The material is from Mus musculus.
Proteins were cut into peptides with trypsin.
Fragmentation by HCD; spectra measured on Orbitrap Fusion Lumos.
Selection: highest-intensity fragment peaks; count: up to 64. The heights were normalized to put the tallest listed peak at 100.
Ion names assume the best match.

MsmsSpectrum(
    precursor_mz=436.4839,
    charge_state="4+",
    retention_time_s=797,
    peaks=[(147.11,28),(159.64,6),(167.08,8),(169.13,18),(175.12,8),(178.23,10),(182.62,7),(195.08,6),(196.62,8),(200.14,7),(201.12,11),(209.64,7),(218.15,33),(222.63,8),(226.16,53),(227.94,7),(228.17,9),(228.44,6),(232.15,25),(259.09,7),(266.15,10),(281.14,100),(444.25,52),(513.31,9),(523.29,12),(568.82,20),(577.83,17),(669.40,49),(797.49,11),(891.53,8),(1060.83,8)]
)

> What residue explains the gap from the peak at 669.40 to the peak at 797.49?
The gap is 128.09, which matches lysine (K), residue mass 128.09.

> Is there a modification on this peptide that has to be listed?
The answer is yes: phosphorylation on S3.

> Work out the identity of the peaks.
[(147.11, "y(1)"), (218.15, "y(2)"), (444.25, "y(4)"), (222.63, "y(4)²⁺"), (669.40, "y(6)"), (797.49, "y(7)"), (513.31, "y(9)²⁺"), (577.83, "y(10)²⁺"), (226.16, "b(2)"), (200.14, "y(2)-H2O"), (201.12, "y(2)-NH3"), (568.82, "y(10)-H2O²⁺"), (196.62, "b(4)-H3PO4²⁺"), (228.17, "internal VK"), (259.09, "internal EE"), (523.29, "internal PKPEA")]

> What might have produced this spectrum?
1. PKS(ph)PVEEVKPKPEAK, probability 0.99

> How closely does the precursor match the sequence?
Calculated m/z 436.4827 implies an error of +2.8 ppm.